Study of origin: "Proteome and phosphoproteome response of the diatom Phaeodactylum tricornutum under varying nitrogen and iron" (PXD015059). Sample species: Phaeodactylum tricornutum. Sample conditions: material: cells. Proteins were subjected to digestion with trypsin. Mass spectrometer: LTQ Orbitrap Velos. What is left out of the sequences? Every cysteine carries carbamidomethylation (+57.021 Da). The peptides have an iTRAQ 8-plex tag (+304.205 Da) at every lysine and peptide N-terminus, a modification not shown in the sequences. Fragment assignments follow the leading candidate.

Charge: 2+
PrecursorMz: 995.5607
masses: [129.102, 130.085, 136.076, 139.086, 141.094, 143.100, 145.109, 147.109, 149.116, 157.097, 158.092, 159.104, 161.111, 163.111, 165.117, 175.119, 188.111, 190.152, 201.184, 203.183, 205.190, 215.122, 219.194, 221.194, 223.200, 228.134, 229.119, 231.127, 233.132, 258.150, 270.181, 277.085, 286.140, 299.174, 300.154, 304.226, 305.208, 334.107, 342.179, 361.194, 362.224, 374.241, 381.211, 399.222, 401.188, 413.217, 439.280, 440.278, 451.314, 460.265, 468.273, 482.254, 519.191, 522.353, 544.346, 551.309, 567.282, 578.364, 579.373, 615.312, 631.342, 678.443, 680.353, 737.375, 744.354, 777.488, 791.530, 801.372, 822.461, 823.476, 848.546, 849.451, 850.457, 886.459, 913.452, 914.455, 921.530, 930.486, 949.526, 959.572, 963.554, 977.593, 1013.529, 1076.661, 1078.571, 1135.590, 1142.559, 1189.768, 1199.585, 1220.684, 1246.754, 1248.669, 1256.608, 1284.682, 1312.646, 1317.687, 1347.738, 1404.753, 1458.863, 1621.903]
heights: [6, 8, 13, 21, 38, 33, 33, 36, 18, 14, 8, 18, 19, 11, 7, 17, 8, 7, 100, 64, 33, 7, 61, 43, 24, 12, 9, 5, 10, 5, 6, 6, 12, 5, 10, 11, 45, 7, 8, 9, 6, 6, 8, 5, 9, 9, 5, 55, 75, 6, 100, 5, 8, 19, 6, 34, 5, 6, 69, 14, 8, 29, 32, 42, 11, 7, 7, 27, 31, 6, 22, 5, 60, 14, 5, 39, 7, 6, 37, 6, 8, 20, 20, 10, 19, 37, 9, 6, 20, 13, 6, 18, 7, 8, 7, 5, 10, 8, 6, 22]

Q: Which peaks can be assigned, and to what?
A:
mz,ion
451.314,y1+ +K
522.353,y2+ +A
579.373,y3+ +G
678.443,y4+ +V
791.530,y5+ +L
848.546,y6+ +G
977.593,y7+ +E
1076.661,y8+ +V
1189.768,y9+ +L
1246.754,y10+ +G
468.273,b1+ +Y
615.312,b2+ +M(ox)
744.354,b3+ +E
801.372,b4+ +G
914.455,b5+ +L
1013.529,b6+ +V
1142.559,b7+ +E
1199.585,b8+ +G
959.572,y7-H2O+
551.309,b2-CH4SO+
680.353,b3-CH4SO+
737.375,b4-CH4SO+
850.457,b5-CH4SO+
949.526,b6-CH4SO+
1078.571,b7-CH4SO+
1135.590,b8-CH4SO+
1248.669,b9-CH4SO+
1347.738,b10-CH4SO+
1404.753,b11-CH4SO+
440.278,a1+
886.459,a5+
963.554,prec-CH4SO++
228.134,internal-VGA
270.181,internal-GLV
286.140,internal-VEG
300.154,internal-EGL
334.107,internal-M(ox)EG
399.222,internal-EGLV
136.076,imm(Y)

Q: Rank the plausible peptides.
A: YM(ox)EGLVEGLVGAK - very high

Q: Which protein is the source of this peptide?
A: peptidylprolyl isomerase (PHATRDRAFT_bd1648, B7S404), residues 275 to 287.

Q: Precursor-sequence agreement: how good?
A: Using the theoretical m/z of 995.5606, one obtains an error of +0.1 ppm.

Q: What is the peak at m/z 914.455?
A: The signal at m/z 914.455 is annotated b5+: the first 5 residues (YMEGL), charge 1+.

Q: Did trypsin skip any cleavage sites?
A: Missed cleavages: none.